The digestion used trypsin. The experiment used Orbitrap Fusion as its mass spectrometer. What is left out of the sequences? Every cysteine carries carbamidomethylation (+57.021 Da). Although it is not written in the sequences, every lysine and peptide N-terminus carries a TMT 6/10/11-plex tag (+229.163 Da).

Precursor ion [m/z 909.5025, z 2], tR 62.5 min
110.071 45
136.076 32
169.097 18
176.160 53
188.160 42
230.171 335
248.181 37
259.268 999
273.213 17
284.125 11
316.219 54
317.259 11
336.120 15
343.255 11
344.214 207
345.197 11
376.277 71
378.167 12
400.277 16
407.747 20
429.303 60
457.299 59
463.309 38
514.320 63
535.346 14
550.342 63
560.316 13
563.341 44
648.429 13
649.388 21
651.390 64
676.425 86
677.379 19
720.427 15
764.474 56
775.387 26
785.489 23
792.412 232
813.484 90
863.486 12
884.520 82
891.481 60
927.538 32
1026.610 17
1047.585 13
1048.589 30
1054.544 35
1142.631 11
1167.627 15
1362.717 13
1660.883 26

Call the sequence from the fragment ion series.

With m/z 909.5025 and charge 2+, the precursor has a neutral mass of 1816.990 Da.

y ions, from the C-terminus, starting at water plus a proton (19.018):
y1 376.277: +357.259 = K(+229.16)
y2 463.309: +87.032 = S
y3 550.342: +87.033 = S
y4 651.390: +101.048 = T
y5 764.474: +113.084 = L/I
y6 927.538: +163.064 = Y
y7 1026.610: +99.072 = V
Remainder from the last y ion to MH+: 791.39 = a gap, left open

We read the b series from the N-terminus, starting from a proton (1.007):
b1 344.214: +343.207 = N with the terminal +229.16
b2 457.299: +113.085 = L/I
b3 514.320: +57.021 = G
b4 677.379: +163.059 = Y
b5 792.412: +115.033 = D
b6 891.481: +99.069 = V
b7 1054.544: +163.063 = Y
b8 1167.627: +113.083 = L/I

Spectrum assigned to NIGYDVYLTSSK (calc. 1816.998 Da). Note that the steps do not separate L from I.

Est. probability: 0.99
Ions assigned: 376.277 y1 +K, 463.309 y2 +S, 550.342 y3 +S, 651.390 y4 +T, 764.474 y5 +L, 927.538 y6 +Y, 1026.610 y7 +V, 344.214 b1 +N, 457.299 b2 +I, 514.320 b3 +G, 677.379 b4 +Y, 792.412 b5 +D, 891.481 b6 +V, 1054.544 b7 +Y, 1167.627 b8 +L, 775.387 b5-NH3, 316.219 a1, 429.303 a2, 649.388 a4, 863.486 a6, 336.120 int GYD, 378.167 int YDV, 136.076 Imm-Y, 230.171 tag ion